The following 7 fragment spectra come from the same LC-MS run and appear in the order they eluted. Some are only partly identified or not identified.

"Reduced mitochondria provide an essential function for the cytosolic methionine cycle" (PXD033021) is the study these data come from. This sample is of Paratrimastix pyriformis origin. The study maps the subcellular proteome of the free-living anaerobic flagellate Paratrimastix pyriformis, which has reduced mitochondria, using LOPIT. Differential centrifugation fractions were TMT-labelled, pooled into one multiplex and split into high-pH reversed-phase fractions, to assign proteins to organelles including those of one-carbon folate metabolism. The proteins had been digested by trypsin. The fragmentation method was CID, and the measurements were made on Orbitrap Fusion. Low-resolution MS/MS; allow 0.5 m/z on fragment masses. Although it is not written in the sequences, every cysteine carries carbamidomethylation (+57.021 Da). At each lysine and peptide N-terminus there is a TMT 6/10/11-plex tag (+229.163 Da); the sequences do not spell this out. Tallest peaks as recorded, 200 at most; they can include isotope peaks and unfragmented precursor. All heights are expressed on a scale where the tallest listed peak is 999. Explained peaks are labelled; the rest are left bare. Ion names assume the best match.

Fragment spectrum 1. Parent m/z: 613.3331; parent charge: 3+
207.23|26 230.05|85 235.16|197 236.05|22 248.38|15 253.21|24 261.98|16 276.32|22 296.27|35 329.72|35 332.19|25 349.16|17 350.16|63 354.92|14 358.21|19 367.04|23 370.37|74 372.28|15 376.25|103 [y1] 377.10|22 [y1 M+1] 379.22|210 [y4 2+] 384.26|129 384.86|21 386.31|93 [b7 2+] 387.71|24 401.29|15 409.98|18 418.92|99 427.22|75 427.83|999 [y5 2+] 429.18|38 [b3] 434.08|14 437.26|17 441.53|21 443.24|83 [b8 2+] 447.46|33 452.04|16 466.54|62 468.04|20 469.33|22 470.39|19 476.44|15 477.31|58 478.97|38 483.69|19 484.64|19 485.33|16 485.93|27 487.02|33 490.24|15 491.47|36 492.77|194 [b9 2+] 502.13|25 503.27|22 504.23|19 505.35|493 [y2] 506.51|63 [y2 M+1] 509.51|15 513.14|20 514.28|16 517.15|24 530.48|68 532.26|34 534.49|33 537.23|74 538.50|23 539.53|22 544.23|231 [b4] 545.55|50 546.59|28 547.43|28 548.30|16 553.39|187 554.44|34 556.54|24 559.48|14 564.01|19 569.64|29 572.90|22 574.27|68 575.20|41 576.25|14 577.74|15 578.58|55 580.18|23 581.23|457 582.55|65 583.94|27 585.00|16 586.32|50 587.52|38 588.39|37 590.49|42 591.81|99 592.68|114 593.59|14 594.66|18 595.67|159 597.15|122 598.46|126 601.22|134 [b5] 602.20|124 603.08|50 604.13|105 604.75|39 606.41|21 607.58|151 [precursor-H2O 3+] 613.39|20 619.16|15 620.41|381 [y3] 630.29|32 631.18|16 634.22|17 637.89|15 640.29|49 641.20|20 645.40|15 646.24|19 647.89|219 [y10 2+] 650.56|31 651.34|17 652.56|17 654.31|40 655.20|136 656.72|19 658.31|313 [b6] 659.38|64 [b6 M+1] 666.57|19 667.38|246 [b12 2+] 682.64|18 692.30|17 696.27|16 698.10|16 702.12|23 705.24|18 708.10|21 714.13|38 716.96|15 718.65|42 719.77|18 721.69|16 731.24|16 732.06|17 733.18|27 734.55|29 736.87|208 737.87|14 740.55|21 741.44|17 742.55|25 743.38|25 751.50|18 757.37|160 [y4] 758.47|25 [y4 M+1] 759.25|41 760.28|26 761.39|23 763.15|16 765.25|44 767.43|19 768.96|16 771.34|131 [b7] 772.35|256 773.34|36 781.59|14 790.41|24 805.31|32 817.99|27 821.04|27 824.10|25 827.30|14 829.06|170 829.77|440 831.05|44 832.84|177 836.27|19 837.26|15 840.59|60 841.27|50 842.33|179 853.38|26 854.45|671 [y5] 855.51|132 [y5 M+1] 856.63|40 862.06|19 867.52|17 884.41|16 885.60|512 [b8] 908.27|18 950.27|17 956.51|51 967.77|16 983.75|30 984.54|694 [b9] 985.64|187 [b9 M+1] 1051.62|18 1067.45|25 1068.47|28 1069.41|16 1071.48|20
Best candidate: GAADGGLNVPHN(deam)EK
Reliability: 99%

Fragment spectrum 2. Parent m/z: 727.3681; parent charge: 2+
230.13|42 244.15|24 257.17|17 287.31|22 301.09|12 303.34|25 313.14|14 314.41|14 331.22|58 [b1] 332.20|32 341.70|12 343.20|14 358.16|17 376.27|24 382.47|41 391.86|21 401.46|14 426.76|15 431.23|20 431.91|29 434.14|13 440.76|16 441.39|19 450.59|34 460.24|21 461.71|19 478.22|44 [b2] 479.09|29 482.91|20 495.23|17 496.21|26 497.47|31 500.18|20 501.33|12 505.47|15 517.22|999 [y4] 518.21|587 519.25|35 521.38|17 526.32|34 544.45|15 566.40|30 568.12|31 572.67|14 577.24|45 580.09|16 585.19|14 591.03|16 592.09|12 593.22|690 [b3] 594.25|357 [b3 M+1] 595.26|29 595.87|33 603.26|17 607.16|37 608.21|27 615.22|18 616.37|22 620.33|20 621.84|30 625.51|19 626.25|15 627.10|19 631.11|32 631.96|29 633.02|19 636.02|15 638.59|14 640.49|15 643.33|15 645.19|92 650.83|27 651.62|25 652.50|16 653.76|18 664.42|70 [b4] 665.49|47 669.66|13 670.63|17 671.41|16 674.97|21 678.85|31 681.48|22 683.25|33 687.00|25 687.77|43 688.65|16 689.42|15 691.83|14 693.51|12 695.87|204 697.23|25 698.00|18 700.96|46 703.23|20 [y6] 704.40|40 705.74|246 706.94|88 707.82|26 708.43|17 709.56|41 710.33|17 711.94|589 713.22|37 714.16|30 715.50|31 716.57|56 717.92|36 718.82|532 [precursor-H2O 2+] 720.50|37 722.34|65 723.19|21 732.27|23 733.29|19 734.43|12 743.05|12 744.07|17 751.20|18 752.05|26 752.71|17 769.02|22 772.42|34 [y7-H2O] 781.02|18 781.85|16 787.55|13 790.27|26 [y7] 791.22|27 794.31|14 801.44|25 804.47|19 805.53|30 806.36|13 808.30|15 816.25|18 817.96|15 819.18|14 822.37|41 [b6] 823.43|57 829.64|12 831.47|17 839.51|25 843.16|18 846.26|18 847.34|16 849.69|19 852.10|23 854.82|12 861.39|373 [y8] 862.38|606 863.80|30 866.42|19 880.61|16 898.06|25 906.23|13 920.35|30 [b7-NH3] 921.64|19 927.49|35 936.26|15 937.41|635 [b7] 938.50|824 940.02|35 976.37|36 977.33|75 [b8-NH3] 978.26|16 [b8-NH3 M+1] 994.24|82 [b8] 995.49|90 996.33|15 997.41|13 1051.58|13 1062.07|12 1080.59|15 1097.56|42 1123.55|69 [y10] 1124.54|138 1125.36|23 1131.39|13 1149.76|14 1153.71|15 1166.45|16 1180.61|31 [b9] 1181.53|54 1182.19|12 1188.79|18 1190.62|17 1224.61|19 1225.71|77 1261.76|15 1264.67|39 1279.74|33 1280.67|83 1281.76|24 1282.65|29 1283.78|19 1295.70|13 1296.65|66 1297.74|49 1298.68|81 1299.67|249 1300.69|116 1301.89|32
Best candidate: TFDASAN(deam)GWVR
Reliability: 95%

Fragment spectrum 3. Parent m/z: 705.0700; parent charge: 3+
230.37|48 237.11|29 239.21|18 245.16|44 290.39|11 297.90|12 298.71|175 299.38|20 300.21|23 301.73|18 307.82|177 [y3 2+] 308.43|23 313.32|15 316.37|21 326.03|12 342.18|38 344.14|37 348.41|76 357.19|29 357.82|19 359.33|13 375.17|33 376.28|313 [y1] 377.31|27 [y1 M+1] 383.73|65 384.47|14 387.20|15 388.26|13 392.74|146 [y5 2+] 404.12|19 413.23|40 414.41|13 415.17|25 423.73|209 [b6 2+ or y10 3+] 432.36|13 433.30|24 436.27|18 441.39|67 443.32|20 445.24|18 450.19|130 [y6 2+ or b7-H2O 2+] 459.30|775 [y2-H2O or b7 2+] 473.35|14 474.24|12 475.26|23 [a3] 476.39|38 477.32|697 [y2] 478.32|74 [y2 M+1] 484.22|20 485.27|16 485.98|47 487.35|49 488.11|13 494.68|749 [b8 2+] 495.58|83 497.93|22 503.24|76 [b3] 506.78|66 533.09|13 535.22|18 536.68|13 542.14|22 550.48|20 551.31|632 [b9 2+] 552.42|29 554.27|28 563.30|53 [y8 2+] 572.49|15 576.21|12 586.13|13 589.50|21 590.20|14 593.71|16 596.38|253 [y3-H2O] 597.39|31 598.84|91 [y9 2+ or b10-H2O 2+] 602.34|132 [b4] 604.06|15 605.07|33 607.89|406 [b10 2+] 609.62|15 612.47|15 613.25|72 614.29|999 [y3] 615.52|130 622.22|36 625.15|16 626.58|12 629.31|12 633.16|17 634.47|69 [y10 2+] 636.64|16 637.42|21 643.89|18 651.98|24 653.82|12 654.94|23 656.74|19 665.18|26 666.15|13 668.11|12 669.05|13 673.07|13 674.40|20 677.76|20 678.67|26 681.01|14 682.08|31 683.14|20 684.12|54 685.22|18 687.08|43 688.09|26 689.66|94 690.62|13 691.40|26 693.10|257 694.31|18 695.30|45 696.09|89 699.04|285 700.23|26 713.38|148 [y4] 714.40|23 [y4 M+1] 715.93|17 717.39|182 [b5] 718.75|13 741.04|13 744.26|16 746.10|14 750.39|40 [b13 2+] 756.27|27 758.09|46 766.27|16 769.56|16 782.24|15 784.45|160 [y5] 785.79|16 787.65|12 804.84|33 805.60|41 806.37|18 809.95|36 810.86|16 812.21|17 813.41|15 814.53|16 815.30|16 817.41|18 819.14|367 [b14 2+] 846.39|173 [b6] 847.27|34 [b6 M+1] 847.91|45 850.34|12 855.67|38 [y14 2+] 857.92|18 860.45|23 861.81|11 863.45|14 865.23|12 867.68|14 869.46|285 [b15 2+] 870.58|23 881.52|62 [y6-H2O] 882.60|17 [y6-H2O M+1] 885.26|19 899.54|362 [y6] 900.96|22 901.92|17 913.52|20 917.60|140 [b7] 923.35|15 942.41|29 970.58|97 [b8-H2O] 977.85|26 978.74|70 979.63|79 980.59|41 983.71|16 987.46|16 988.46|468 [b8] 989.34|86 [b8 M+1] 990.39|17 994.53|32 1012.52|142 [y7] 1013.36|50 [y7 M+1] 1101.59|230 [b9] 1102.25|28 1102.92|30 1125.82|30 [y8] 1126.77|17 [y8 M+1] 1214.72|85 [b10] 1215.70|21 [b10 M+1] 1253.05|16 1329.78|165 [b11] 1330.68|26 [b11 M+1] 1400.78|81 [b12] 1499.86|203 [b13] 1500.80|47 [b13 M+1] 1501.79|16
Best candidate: SSVVDEAALIN(deam)AVHTK
Reliability: 99%

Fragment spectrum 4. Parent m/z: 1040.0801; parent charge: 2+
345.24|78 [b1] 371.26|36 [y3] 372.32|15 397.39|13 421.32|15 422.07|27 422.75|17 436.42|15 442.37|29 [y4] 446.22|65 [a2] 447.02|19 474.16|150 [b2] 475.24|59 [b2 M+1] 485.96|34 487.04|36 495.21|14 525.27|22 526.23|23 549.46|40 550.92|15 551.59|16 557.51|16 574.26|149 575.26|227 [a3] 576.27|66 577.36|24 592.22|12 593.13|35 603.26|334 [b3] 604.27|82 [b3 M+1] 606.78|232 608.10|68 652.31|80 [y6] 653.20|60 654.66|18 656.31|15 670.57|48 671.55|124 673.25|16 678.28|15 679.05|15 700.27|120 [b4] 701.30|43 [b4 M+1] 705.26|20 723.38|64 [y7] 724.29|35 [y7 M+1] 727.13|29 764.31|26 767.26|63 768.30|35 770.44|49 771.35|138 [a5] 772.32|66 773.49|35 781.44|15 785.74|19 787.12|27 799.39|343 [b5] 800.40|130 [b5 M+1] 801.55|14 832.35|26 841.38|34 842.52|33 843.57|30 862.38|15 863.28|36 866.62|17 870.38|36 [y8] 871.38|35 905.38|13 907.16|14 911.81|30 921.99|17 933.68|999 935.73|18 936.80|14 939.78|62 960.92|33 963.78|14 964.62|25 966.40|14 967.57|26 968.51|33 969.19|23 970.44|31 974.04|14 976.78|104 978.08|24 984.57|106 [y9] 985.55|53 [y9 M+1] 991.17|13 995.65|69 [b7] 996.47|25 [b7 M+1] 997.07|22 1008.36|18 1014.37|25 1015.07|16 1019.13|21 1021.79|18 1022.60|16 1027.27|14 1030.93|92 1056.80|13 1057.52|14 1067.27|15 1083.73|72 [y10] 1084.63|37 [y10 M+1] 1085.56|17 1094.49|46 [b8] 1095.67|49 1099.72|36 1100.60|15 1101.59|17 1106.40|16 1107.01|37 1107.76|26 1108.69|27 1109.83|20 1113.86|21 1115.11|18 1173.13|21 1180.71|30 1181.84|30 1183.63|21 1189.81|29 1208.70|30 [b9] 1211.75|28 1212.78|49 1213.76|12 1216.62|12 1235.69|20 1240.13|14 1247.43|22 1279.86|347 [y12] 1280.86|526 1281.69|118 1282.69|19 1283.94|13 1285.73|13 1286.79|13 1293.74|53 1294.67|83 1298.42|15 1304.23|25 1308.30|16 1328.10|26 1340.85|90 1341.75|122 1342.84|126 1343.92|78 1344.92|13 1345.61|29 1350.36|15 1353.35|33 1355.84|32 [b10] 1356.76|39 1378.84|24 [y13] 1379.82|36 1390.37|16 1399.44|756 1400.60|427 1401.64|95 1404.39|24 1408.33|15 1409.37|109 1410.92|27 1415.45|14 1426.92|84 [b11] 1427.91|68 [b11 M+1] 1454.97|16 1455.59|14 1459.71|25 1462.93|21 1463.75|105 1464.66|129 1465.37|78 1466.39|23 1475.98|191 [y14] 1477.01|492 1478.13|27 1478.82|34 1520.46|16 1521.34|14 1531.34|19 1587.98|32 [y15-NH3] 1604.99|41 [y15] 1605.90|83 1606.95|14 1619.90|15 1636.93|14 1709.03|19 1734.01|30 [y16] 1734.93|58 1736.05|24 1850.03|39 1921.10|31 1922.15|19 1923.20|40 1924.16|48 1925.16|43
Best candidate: DEEPVPVVNFAPLAPVR via the M+1 peak
Reliability: 99%

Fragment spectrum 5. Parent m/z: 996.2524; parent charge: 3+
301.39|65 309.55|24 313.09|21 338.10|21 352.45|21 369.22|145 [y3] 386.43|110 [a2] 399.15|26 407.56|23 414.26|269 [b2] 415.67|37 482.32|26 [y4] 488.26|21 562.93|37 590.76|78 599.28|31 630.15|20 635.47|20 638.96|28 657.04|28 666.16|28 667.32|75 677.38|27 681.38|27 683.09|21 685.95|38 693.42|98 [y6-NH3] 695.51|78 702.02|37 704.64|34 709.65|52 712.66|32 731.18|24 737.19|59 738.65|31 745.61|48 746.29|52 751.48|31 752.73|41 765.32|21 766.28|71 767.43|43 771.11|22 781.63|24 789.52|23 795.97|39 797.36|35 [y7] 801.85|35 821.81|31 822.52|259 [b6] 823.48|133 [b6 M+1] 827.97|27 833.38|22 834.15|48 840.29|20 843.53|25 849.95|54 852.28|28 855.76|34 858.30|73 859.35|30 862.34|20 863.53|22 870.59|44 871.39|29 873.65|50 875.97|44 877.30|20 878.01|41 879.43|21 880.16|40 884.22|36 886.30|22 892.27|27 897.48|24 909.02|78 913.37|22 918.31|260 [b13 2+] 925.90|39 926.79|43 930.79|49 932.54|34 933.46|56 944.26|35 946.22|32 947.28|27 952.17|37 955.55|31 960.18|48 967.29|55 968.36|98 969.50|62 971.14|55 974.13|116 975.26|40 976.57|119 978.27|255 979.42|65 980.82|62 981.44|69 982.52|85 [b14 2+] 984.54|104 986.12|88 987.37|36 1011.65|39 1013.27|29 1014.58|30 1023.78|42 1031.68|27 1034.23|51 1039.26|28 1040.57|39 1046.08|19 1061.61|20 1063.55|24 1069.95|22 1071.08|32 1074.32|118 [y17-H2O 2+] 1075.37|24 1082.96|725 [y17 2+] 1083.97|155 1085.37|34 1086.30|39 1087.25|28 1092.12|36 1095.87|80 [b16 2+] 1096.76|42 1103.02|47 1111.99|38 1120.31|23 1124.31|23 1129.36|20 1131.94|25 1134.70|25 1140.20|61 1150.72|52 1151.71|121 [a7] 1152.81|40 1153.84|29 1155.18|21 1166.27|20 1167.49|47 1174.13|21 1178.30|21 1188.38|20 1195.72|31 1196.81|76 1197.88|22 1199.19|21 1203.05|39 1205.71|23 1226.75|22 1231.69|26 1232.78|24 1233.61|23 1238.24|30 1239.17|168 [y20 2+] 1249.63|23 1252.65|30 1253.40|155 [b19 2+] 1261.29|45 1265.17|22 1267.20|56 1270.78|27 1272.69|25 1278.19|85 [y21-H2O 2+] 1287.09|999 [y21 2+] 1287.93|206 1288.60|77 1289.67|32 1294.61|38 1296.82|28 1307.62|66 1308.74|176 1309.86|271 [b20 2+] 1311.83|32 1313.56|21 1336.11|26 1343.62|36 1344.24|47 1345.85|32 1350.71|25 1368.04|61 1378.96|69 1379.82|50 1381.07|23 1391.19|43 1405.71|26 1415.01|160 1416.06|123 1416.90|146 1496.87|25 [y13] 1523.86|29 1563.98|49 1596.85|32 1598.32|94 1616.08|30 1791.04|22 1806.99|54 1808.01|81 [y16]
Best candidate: ALPPVDKPLTQTDELLSN(deam)ILPPR
Reliability: 50%
Also possible: ALPPVDKPLTQTDELLSNILPPR via the M+1 peak (confidence 40%)
The extra dalton could be deamidation or an isotope peak.

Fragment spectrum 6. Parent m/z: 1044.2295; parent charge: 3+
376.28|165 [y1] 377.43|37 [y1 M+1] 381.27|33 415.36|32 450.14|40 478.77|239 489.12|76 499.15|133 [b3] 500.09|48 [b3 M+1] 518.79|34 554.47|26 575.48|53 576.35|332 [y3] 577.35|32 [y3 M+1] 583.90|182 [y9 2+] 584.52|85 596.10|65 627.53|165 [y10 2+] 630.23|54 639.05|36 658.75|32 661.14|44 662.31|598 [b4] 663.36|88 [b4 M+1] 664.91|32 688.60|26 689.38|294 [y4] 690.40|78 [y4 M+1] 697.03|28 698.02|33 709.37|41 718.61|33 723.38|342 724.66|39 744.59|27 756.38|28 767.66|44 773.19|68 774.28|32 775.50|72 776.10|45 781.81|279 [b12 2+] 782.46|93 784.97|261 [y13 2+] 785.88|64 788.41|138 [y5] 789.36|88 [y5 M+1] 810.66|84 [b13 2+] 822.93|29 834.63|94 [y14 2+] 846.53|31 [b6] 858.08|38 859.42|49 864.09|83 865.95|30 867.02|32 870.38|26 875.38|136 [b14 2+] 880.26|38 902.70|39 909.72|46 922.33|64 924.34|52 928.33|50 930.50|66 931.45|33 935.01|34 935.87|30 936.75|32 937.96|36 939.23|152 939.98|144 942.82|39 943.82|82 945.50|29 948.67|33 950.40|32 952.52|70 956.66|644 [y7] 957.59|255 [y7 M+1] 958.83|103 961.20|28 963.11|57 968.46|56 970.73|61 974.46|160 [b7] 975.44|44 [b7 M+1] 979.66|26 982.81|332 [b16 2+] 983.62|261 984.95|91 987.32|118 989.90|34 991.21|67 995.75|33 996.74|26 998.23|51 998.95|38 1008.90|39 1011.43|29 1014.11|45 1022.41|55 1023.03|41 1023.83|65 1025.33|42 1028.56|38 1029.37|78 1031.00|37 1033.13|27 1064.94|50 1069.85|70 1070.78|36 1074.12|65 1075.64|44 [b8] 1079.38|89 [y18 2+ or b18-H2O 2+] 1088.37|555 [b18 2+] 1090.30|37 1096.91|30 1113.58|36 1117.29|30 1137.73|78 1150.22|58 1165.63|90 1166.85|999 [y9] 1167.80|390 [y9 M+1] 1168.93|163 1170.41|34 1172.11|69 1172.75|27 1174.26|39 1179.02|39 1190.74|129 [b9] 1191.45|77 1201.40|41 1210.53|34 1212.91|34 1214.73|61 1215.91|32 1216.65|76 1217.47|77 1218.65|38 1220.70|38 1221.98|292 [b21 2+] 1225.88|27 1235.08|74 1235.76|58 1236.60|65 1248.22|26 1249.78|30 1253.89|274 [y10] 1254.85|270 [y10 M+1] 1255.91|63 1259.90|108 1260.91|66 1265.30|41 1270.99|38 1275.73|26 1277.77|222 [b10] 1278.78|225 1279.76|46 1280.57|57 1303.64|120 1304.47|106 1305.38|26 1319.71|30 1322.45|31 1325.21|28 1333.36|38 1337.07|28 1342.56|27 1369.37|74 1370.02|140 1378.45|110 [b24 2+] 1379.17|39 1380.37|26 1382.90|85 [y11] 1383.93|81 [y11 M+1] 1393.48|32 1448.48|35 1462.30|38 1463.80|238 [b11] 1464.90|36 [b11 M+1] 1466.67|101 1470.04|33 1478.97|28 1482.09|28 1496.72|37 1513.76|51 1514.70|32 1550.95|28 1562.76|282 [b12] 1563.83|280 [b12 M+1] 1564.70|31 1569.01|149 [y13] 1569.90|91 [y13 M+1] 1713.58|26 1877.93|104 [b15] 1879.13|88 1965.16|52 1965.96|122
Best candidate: PTAYPSQTDSWVGEESPLPAVISLK
Reliability: 98%

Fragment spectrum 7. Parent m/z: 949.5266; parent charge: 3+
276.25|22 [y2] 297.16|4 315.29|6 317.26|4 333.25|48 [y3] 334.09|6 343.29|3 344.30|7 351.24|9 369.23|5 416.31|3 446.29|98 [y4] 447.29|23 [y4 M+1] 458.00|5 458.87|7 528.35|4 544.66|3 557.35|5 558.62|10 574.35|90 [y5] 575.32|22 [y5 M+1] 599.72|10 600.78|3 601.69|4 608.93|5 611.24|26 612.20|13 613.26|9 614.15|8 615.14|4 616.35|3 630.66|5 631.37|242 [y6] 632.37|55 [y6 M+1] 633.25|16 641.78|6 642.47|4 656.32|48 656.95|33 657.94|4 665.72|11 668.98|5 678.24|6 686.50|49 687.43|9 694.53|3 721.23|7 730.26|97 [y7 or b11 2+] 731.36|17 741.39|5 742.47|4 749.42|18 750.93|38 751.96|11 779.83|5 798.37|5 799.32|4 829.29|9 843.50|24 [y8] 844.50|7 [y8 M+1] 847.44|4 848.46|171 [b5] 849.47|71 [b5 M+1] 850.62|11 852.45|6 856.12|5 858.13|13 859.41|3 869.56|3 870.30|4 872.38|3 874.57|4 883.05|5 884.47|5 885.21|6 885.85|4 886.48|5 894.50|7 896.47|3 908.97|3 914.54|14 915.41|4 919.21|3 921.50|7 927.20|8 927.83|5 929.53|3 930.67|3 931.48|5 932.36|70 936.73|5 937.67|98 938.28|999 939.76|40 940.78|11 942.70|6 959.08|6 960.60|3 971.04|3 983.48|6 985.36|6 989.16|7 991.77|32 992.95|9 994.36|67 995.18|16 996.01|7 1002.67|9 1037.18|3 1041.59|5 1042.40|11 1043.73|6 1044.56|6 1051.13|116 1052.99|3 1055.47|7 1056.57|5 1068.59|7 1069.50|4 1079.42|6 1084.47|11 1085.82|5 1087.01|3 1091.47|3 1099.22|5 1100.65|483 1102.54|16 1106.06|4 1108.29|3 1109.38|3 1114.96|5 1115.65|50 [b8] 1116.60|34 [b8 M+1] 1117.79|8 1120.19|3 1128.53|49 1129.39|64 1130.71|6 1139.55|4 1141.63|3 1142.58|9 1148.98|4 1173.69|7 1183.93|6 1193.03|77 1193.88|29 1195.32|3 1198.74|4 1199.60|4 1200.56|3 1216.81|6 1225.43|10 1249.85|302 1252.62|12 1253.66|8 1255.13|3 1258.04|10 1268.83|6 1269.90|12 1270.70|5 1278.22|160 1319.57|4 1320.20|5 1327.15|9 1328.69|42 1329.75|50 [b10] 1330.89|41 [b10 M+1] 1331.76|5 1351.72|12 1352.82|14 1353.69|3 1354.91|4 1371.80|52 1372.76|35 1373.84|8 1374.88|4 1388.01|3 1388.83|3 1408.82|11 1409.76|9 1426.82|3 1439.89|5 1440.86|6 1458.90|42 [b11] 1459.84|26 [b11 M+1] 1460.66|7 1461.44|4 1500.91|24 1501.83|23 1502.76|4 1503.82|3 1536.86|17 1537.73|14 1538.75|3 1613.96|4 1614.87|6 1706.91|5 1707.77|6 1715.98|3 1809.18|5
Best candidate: LDYQVPGITIEPTM(ox)QALVGQLGTR via the M+1 peak
Reliability: 85%